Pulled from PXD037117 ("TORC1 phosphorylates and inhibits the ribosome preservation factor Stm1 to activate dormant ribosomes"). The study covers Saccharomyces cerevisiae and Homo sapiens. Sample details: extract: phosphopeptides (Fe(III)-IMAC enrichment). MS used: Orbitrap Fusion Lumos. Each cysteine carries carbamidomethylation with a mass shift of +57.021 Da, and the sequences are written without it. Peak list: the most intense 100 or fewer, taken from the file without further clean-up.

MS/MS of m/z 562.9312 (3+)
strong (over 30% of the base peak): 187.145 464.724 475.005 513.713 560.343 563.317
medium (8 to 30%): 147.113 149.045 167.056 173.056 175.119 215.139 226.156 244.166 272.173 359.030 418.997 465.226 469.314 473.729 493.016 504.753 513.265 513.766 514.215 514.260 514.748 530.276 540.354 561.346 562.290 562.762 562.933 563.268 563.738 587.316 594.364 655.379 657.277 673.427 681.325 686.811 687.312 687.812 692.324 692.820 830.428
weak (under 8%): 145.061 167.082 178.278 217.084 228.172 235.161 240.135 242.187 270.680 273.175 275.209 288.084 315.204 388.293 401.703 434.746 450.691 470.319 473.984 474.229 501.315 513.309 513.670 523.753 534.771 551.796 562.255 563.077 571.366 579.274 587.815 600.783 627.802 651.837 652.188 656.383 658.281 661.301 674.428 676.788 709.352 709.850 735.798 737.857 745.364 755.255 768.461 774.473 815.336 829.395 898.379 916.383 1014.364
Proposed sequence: no confident match
Measured neutral mass: 1685.772 Da